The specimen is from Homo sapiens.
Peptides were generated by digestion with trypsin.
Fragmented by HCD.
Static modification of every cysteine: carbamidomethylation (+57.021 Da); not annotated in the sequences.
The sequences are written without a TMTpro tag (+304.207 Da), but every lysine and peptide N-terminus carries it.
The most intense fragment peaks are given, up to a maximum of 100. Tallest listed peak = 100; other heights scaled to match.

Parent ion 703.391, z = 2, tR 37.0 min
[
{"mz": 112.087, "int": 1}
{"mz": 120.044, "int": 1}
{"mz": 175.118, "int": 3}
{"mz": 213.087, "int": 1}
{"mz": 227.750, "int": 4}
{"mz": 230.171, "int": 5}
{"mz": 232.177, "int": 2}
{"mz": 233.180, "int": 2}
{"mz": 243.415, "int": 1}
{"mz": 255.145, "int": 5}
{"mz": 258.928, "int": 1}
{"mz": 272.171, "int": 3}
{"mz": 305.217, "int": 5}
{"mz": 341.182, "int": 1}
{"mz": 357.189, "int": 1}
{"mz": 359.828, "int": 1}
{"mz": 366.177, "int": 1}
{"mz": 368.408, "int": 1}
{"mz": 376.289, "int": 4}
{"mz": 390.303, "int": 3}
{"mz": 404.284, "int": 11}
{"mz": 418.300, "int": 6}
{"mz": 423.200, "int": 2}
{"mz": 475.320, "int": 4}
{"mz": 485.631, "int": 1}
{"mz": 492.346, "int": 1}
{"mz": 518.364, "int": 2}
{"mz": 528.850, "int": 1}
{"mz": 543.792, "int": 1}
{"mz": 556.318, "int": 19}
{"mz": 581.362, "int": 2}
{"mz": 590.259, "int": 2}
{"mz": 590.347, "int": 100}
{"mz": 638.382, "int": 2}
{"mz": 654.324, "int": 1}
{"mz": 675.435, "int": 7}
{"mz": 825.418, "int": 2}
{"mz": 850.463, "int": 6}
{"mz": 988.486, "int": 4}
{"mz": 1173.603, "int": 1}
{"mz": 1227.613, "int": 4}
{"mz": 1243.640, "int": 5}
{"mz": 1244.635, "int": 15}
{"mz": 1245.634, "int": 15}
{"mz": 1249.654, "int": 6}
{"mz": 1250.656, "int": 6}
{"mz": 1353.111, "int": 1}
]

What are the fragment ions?
175.118	y1
272.171	y2
556.318	y5
825.418	y8
988.486	y9
418.300	b1
581.362	b2
638.382	b3
850.463	b5
255.145	y2-NH3
654.324	y6-NH3
390.303	a1
112.087	R-NH3 immonium
305.217	cleaved tag

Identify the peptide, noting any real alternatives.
{"LYGPDVGQPR": "99%"}

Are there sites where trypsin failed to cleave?
Missed sites: 0.

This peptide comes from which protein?
Heparanase (HPSE, Q9Y251), residues 263 to 272.

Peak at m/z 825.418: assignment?
The peak at m/z 825.418 is the ion y8, which here means the last 8 residues (GPDVGQPR), charge 1+.

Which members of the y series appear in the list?
y1, y2, y5, y8 and y9.